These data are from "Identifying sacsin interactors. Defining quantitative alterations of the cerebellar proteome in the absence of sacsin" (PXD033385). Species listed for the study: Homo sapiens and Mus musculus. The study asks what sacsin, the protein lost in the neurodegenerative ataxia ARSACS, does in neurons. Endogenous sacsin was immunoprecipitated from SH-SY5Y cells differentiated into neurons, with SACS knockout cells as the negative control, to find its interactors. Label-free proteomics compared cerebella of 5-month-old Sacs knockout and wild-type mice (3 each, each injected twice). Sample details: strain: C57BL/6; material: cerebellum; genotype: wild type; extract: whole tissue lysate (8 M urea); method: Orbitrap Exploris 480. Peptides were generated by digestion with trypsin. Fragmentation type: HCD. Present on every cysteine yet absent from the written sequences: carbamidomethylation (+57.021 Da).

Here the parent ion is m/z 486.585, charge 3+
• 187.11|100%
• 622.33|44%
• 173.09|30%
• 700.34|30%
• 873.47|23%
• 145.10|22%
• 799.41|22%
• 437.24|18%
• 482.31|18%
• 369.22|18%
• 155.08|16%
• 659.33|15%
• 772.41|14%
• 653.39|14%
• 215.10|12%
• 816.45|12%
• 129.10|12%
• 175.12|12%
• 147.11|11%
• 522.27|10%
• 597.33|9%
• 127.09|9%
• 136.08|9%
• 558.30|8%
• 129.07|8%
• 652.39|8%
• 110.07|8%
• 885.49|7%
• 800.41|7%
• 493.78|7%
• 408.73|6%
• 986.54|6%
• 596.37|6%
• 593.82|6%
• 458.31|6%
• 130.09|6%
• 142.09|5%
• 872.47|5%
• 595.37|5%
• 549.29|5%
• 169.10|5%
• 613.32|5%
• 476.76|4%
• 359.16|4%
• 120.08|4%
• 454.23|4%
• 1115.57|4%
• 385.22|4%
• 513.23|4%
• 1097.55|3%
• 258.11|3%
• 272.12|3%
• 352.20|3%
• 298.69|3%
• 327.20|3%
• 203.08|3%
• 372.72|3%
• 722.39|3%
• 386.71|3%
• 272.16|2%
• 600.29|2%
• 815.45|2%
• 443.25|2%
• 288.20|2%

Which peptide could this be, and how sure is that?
{"DVGAETLLHSCKK": "99%"}

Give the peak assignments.
a2 187.11; y11(2+) 622.33; b8 799.41; y5 659.33; y6 772.41; b2 215.10; y1-H2O 129.10; y1 147.11; y4 522.27; y9(2+) 558.30; internal GA 129.07; H immonium 110.07; y7 885.49; y8(2+) 493.78; y8 986.54; y10(2+) 593.82; y1-NH3 130.09; y9-H2O(2+) 549.29; y11-H2O(2+) 613.32; internal GAET 359.16; internal HSCK 513.23; internal GAE 258.11; b3 272.12; y6(2+) 386.71; y7(2+) 443.25

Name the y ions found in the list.
y1, y4, y5, y6, y7, y8, y9, y10 and y11.

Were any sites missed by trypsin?
It contains 1, located after K12.

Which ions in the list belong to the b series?
b2, b3 and b8.